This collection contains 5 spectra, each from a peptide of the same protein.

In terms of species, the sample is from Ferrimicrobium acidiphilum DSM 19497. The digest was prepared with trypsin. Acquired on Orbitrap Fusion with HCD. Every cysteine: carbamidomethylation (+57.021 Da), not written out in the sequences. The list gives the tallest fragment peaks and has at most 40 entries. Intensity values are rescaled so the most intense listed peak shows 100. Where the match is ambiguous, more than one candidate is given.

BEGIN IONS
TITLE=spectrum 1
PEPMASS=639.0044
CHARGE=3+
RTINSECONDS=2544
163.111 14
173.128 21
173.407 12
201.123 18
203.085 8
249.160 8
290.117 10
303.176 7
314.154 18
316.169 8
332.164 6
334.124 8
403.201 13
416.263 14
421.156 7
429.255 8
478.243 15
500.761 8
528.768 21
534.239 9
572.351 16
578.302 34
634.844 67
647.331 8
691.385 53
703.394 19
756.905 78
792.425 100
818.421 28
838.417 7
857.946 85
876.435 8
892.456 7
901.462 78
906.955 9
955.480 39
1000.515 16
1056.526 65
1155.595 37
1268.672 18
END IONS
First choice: LSMAMILVTHDMGVIAGR
Confidence: 99%
Annotation:
173.128 a2
201.123 b2
203.085 int(MA)
290.117 int(SMA)
303.176 y3
314.154 b3-H2O
316.169 int(AMI)
332.164 b3
334.124 int(MAM)
403.201 b4
416.263 y4
421.156 int(SMAM)
429.255 int(AMIL)
478.243 y9++
528.768 y10++
534.239 b5
572.351 y6
578.302 y11++
634.844 y12++
647.331 b6
691.385 y13++
703.394 y7
756.905 y14++
792.425 y15++
818.421 y8
857.946 y16++
892.456 y17-H2O++
901.462 y17++
955.480 y9
1056.526 y10
1155.595 y11
1268.672 y12

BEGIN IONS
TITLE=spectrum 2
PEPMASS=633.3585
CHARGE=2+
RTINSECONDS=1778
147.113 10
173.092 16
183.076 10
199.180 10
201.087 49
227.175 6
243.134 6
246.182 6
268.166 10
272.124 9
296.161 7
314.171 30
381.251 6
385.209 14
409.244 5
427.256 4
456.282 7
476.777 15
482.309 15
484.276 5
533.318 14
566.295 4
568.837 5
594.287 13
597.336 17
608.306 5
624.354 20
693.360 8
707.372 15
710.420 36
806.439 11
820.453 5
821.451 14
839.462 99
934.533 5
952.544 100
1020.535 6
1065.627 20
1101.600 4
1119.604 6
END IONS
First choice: EAIIELDHVVK
Confidence: 99%
Annotation:
147.113 y1
173.092 a2
183.076 b2-H2O
199.180 int(II-CO)
201.087 b2
227.175 int(II)
243.134 int(IE)
246.182 y2
296.161 b3-H2O
314.171 b3
409.244 b4-H2O
427.256 b4
476.777 y8++
482.309 y4
533.318 y9++
568.837 y10++
597.336 y5
624.354 p-H2O++
710.420 y6
821.451 y7-H2O
839.462 y7
934.533 y8-H2O
952.544 y8
1020.535 b9
1065.627 y9
1101.600 b10-H2O
1119.604 b10

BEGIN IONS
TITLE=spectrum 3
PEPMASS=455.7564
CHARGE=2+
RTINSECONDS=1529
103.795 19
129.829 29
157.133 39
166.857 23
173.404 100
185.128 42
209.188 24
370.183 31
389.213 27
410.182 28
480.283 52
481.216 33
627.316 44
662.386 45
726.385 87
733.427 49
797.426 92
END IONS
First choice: IAVM[Oxidation]YLGK
Confidence: 99%
Annotation:
157.133 a2
185.128 b2
480.283 y4
627.316 y5
662.386 y6-CH4SO
726.385 y6
733.427 y7-CH4SO
797.426 y7

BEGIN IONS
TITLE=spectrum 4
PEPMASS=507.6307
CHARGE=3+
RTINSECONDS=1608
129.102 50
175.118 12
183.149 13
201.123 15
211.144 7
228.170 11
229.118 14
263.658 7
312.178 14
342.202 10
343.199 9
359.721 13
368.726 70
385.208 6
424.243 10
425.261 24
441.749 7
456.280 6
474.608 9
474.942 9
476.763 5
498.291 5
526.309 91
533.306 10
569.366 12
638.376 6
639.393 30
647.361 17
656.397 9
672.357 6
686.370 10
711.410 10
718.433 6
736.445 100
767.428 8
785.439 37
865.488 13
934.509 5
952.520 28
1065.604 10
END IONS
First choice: VKDILSEPLTIHR
Confidence: 99%
Annotation:
175.118 y1
201.123 int(LS)
211.144 b2-NH3
228.170 b2
229.118 int(DI)
263.658 y4++
312.178 y2
342.202 int(DIL)
343.199 b3
359.721 y6-H2O++
368.726 y6++
424.243 y7-H2O++
425.261 y3
441.749 b8++
456.280 b4
474.608 y12+++
474.942 y12+++ isotope
476.763 y8++
498.291 b9++
526.309 y4
533.306 y9++
569.366 b5
639.393 y5
647.361 y11++
656.397 b6
711.410 y12++
718.433 y6-H2O
736.445 y6
767.428 b7-H2O
785.439 b7
865.488 y7
934.509 y8-H2O
952.520 y8
1065.604 y9

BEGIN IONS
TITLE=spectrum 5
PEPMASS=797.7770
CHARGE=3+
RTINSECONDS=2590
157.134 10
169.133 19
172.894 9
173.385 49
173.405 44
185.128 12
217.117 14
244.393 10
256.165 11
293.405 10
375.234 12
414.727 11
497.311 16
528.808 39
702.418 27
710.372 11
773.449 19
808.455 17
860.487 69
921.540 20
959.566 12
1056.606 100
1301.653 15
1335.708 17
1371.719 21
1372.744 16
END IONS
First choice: ALALQPDVIVADEPVSALDVSIR
Confidence: 99%
Annotation:
157.134 a2
185.128 b2
256.165 b3
375.234 y3
497.311 b5
528.808 y10++
702.418 y6
773.449 y7
808.455 b8
860.487 y8
921.540 b9
959.566 y9
1056.606 y10
1335.708 b13
1371.719 y13

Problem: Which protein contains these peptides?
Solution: Glutathione import ATP-binding protein GsiA (gsiA2, A0A0D8FYC1).

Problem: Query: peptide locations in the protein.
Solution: LSMAMILVTHDMGVIAGR (203-220), EAIIELDHVVK (344-354), VKDILSEPLTIHR (454-466), ALALQPDVIVADEPVSALDVSIR (511-533), IAVMYLGK (568-575).

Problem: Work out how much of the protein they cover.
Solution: A total of 73 of 679 residues (11%).